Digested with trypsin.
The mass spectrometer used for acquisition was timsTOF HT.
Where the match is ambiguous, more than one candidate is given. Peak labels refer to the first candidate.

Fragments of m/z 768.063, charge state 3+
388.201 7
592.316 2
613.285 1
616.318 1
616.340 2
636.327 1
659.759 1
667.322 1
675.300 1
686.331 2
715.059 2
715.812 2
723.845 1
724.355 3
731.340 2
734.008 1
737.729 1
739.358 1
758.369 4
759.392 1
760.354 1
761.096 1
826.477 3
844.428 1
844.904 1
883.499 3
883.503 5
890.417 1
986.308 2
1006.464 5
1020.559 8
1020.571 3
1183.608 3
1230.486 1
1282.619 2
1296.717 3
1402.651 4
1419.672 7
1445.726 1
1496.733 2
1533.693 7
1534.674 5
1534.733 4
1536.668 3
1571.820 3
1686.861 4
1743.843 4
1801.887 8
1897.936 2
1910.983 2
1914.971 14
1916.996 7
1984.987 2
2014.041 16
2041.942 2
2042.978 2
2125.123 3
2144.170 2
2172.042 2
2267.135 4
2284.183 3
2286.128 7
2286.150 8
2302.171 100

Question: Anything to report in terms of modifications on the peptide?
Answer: Yes. Modification entry: carbamidomethylation on C1 and deamidation on N6.

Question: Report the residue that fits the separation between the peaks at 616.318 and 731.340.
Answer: It works out to 115.022, which fits asparagine (N) with deamidation (residue mass 115.027).

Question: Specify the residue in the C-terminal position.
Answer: It is lysine (K).

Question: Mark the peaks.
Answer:
- 616.340: y5
- 826.477: y7
- 883.499: y8
- 1020.559: y9
- 1183.608: y10
- 592.316: y10²⁺
- 1296.717: y11
- 1571.820: y14
- 1801.887: y16
- 1914.971: y17
- 2014.041: y18
- 388.201: b3
- 616.318: b5
- 731.340: b6
- 1006.464: b9
- 1282.619: b11
- 1419.672: b12
- 2042.978: b18
- 1897.936: y17-NH3
- 2125.123: y19-NH3
- 1402.651: b12-NH3
- 2302.171: parent

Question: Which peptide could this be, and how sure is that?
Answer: C(cam)KVIDN(deam)GFAIYHGPINQNLK (99%)

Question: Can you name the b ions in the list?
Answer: b3, b5, b6, b9, b11, b12 and b18.